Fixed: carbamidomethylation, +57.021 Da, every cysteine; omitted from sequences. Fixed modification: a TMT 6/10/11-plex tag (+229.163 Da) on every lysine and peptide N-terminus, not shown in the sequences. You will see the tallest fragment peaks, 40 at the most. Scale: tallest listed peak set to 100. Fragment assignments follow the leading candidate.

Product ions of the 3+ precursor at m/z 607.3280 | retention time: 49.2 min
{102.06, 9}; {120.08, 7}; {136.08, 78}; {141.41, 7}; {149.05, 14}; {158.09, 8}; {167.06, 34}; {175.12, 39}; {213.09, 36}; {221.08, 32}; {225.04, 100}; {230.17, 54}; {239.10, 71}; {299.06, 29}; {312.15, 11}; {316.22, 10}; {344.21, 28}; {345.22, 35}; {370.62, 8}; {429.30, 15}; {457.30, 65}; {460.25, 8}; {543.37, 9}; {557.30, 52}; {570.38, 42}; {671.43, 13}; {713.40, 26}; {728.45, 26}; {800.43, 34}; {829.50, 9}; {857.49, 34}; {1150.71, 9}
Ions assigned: 175.12 (y1 +R) | 345.22 (y3 +VA) | 460.25 (y4 +D) | 557.30 (y5 +P) | 713.40 (y7 +GV) | 800.43 (y8 +S) | 344.21 (b1 +N) | 457.30 (b2 +L) | 570.38 (b3 +L) | 671.43 (b4 +T) | 728.45 (b5 +G) | 857.49 (b6 +E) | 158.09 (y1-NH3) | 316.22 (a1) | 429.30 (a2) | 829.50 (a6) | 213.09 (PD internal) | 312.15 (VPD internal) | 102.06 (immonium E) | 136.08 (immonium Y) | 230.17 (intact tag)
Leading candidate: NLLTGEYSGVPDVAR [99%]
Mods: only the fixed ones; Molecular formula: C77[13C]4H131N20[15N]O26; Intensity explained: 66%; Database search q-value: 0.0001; Taxon: Danio rerio; Order not fixed by the main ion series: G9-V10, V13-A14

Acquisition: Sample: Danio rerio. Zebrafish were exposed for 21 days to the aromatase inhibitor fadrozole at 0, 0.1, 1 and 10 µg/L in a fish short-term reproduction assay to link aromatase inhibition with reproductive effects. Liver and gonad proteomes of each sex were quantified by TMT-6plex, with the dose groups and replicates pooled into one multiplexed run per tissue. Conditions of this sample: material: liver; time: 21 days exposure. The enzyme used for digestion was trypsin. The instrument used was Q Exactive.